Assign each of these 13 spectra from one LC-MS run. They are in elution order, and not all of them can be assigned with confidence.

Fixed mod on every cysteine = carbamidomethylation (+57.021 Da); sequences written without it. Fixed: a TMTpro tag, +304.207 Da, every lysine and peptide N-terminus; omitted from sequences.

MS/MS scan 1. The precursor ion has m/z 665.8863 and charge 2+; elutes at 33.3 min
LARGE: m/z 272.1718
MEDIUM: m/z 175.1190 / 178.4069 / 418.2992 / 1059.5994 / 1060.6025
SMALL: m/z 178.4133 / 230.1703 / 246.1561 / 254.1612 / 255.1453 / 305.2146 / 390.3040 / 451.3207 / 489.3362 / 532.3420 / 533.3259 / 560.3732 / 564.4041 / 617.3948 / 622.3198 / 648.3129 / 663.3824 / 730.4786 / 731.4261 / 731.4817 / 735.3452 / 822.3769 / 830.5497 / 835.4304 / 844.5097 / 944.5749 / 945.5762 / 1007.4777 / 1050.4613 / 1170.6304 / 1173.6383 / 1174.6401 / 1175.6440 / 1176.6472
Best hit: IAAGLVDDPR - confident
Modified residues: only the fixed ones; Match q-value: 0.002; Organism: Homo sapiens
Matched peaks: 175.12: y1, 272.17: y2, 418.30: b1, 489.34: b2, 560.37: b3, 617.39: b4, 730.48: b5, 944.57: b7, 1059.60: b8, 254.16: y2-H2O, 255.15: y2-NH3, 390.30: a1, 305.21: whole tag

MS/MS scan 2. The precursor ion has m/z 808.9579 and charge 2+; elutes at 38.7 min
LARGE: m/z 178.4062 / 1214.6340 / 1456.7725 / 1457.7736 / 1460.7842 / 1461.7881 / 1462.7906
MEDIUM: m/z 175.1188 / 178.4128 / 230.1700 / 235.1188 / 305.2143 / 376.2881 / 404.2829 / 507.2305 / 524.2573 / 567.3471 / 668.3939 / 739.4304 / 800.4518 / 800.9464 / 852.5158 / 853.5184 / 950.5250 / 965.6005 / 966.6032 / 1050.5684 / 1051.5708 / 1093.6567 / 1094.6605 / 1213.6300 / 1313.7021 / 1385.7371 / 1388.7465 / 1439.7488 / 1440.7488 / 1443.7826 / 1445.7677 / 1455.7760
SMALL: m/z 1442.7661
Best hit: VYTALLQPHDR - confident
Modified residues: only the fixed ones; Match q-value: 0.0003; Organism: Homo sapiens
Matched peaks: 175.12: y1, 524.26: y4, 1050.57: y9, 1213.63: y10, 404.28: b1, 567.35: b2, 668.39: b3, 739.43: b4, 852.52: b5, 965.60: b6, 1093.66: b7, 507.23: y4-NH3, 376.29: a1, 305.21: whole tag, 853.52: b5 iso1

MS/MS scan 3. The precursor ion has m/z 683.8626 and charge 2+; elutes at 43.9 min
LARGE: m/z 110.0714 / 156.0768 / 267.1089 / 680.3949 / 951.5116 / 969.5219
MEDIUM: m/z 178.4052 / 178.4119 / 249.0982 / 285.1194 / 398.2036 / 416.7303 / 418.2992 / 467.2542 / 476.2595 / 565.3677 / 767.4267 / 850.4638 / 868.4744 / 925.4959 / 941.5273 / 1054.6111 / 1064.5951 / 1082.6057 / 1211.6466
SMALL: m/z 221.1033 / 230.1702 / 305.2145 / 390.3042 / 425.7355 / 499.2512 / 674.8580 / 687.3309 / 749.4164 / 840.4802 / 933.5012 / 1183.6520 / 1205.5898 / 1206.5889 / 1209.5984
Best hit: LFDSTTLEH - confident
Modified residues: only the fixed ones; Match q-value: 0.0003; Organism: Homo sapiens
Matched peaks: 156.08: y1, 285.12: y2, 398.20: y3, 499.25: y4, 687.33: y6, 418.30: b1, 565.37: b2, 680.39: b3, 767.43: b4, 868.47: b5, 969.52: b6, 1082.61: b7, 1211.65: b8, 267.11: y2-H2O, 749.42: b4-H2O, 850.46: b5-H2O, 951.51: b6-H2O, 1064.60: b7-H2O, 390.30: a1, 840.48: a5, 941.53: a6, 1054.61: a7, 1183.65: a8, 674.86: precursor-H2O++, 110.07: Imm-H, 305.21: whole tag

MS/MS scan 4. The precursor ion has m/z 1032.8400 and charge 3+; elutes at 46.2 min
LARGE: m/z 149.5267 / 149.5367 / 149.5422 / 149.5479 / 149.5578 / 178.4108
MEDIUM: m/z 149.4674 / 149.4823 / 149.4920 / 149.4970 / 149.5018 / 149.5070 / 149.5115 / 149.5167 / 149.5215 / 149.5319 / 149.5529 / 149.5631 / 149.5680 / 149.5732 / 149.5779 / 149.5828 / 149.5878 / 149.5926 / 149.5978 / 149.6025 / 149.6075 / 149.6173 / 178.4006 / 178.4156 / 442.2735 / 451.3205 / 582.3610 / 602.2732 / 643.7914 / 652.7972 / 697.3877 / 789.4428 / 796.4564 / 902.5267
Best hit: HTQENCETWGVNGETGT(-18.01)LVDMK - unlikely or HTQENCETWGVNGET(-18.01)GTLVDMK - unlikely or HTQENCET(-18.01)WGVNGETGTLVDMK - unlikely or HTQENCETWGVNGE(-18.01)TGTLVDMK - unlikely
The doubt is over which residue is modified.
Matched peaks for the first candidate: 451.32: y1, 582.36: y2, 697.39: y3, 796.46: y4, 442.27: b1, 602.27: b7++, 652.80: b8++, 643.79: b8-H2O++

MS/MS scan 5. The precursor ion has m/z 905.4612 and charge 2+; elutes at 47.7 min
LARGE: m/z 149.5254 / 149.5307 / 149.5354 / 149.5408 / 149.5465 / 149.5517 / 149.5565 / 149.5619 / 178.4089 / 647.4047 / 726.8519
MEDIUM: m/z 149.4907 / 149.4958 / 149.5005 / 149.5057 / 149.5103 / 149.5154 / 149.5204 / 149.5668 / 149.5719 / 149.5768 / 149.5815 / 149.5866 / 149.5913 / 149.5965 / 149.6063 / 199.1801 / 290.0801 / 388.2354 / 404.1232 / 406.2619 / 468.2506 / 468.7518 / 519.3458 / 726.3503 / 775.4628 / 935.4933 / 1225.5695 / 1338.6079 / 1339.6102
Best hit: TIQQCCENILLN - probable
Modified residues: only the fixed ones; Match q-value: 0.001; Organism: Homo sapiens
Matched peaks: 406.26: b1, 519.35: b2, 647.40: b3, 775.46: b4, 935.49: b5, 1338.61: b8

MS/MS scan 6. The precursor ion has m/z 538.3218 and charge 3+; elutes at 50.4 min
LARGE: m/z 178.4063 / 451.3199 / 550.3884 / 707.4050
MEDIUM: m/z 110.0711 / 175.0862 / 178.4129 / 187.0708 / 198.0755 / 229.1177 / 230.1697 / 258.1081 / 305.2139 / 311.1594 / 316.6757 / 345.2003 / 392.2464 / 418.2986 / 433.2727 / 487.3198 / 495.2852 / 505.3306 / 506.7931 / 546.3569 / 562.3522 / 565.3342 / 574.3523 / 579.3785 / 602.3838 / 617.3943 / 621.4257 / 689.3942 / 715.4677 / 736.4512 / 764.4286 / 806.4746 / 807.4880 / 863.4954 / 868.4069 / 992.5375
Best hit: ISW(+15.99)VGEAVK - probable
Modified residues: oxidation on W3; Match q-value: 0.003; Organism: Homo sapiens
Matched peaks: 451.32: y1, 550.39: y2, 621.43: y3, 807.49: y5, 418.30: b1, 505.33: b2, 707.41: b3, 806.47: b4, 863.50: b5, 992.54: b6, 487.32: b2-H2O, 689.39: b3-H2O, 187.07: int(GE), 258.11: int(GEA), 305.21: whole tag

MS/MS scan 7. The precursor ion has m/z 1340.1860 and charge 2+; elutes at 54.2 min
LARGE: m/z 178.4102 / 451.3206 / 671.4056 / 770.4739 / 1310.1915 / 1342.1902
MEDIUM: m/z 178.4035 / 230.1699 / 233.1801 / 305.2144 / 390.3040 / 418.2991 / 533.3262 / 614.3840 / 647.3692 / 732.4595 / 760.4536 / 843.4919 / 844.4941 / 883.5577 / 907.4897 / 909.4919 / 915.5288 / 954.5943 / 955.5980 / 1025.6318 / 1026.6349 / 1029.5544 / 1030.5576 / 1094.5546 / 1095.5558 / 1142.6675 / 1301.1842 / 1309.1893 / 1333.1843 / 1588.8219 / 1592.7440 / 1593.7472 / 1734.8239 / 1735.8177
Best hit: IDNLM(+15.99)ADGTCQDAAIVGYK - confident
Modified residues: oxidation on M5; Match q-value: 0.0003; Organism: Homo sapiens
Matched peaks: 451.32: y1, 614.38: y2, 671.41: y3, 770.47: y4, 883.56: y5, 954.59: y6, 1025.63: y7, 418.30: b1, 533.33: b2, 647.37: b3, 760.45: b4, 907.49: b5, 843.49: b5-CH4SO, 1029.55: b7-CH4SO, 390.30: a1, 732.46: a4, 305.21: whole tag, 844.49: b5-CH4SO iso1, 1030.56: b7-CH4SO iso1

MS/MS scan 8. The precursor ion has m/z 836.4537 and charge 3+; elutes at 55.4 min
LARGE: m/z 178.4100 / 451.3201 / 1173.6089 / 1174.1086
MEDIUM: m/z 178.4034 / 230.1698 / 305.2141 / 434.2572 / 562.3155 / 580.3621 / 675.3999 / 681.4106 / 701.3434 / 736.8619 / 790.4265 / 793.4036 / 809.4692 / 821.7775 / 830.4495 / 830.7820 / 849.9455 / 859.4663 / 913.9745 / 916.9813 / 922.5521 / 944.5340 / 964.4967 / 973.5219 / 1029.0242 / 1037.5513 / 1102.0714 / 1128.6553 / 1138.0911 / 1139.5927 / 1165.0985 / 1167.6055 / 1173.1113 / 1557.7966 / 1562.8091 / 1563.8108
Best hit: not identified

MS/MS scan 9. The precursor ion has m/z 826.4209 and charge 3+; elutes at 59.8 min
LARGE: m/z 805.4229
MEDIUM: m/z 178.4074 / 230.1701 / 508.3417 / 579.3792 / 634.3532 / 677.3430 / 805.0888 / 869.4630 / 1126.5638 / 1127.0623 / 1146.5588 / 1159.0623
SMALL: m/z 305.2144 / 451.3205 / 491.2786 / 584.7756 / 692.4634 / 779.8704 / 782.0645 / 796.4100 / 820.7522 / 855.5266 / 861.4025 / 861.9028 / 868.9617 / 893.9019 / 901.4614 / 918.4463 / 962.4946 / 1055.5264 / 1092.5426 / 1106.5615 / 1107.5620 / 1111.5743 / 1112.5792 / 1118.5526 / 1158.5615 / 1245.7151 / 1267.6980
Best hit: GEADAM(+15.99)SLDGGYLYIAGK and a sodium ion in place of a proton (+21.982 Da), position not fixed by the fragments - possible
Matched peaks: 451.32: y1, 508.34: y2, 579.38: y3, 692.46: y4, 855.53: y5, 1245.72: y9, 491.28: b2, 677.34: b4, 918.45: b7-CH4SO, 805.09: precursor-CH4SO+++, 820.75: precursor-NH3+++, 305.21: whole tag

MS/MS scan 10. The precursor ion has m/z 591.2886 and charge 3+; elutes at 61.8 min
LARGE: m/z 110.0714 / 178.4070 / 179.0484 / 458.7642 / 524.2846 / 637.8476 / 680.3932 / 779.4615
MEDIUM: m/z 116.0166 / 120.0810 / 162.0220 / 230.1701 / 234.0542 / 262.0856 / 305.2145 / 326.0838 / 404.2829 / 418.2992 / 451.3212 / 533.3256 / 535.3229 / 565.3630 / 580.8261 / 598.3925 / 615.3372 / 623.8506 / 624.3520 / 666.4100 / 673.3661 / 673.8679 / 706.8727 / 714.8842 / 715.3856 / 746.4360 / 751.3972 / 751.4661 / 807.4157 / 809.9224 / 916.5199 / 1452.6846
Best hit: VEFVHMLNATM(+15.99)C - confident
Modified residues: oxidation on M11; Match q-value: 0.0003; Organism: Homo sapiens
Matched peaks: 179.05: y1, 326.08: y2, 404.28: b1, 533.33: b2, 680.39: b3, 779.46: b4, 916.52: b5, 458.76: b5++, 524.28: b6++, 580.83: b7++, 637.85: b8++, 673.37: b9++, 262.09: y2-CH4SO, 714.88: b10-H2O++, 751.47: a4, 110.07: Imm-H, 120.08: Imm-F, 305.21: whole tag, 673.87: b9++ iso1, 715.39: b10-H2O++ iso1

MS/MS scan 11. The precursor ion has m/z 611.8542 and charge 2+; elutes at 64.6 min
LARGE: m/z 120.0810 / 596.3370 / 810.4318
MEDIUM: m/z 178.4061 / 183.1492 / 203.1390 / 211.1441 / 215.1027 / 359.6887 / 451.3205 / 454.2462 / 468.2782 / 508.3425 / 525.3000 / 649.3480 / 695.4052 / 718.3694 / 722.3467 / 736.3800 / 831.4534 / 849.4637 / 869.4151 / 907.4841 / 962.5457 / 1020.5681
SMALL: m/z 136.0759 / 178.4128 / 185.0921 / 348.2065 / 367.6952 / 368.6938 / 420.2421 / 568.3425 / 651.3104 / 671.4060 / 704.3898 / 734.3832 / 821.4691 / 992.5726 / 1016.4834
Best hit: YGAVDPLLA - confident
Modified residues: only the fixed ones; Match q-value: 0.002; Organism: Homo sapiens
Matched peaks: 203.14: y2, 468.28: b1, 525.30: b2, 596.34: b3, 695.41: b4, 810.43: b5, 907.48: b6, 1020.57: b7, 568.34: a3, 992.57: a7, 183.15: int(PL-CO), 211.14: int(PL), 215.10: int(VD), 136.08: Imm-Y

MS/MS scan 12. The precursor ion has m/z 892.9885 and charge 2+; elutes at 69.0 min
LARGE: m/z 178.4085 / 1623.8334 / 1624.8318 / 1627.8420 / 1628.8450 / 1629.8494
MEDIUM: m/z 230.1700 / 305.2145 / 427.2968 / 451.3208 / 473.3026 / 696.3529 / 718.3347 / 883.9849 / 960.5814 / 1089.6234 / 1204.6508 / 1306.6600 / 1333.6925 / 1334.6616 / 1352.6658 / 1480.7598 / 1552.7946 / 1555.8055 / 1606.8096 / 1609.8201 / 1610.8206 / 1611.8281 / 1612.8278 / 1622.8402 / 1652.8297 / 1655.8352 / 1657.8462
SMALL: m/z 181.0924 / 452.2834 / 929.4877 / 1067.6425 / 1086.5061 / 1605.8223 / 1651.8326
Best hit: not identified

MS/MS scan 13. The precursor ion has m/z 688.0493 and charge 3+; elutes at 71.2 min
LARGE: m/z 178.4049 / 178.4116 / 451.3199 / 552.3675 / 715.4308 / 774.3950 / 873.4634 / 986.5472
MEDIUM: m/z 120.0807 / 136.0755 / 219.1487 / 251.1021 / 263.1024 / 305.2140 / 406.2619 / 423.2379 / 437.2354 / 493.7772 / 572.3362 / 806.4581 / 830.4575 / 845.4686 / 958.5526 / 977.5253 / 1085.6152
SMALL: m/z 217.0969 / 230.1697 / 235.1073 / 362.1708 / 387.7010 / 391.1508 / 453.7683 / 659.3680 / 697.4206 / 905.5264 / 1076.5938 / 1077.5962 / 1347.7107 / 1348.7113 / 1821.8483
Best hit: TPS(-18.01)SDVLVFDYTK - possible or TPSSD(-18.01)VLVFDYTK - unlikely or TPSS(-18.01)DVLVFDYTK - unlikely
The doubt is over which residue is modified.
Matched peaks for the first candidate: 451.32: y1, 552.37: y2, 715.43: y3, 830.46: y4, 977.53: y5, 1076.59: y6, 406.26: b1, 572.34: b3, 659.37: b4, 774.40: b5, 873.46: b6, 986.55: b7, 1085.62: b8, 1347.71: b10, 697.42: y3-H2O, 845.47: a6, 958.55: a7, 235.11: int(FD-CO), 263.10: int(FD), 362.17: int(VFD), 120.08: Imm-F, 136.08: Imm-Y, 305.21: whole tag, 1077.60: y6 iso1, 1348.71: b10 iso1

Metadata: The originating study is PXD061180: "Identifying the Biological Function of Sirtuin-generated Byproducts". The sample was prepared from Homo sapiens. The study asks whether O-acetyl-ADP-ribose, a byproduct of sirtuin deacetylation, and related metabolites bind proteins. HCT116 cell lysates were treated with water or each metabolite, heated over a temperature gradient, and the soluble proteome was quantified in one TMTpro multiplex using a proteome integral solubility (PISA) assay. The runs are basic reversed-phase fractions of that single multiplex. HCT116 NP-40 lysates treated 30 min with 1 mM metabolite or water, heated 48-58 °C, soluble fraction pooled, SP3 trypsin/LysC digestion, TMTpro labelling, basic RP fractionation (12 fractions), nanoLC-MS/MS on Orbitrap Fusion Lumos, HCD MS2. Sample details: strain: HCT116; material: cell lysate; extract: soluble fraction after 48-58 °C heat gradient; multiplexed treatments: water control, O-acetyl-ADP-ribose, ADP-ribose, nicotinamide, NAD, AMP (1 mM each). Proteins were subjected to digestion with trypsin. Instrument: Orbitrap Fusion Lumos, HCD.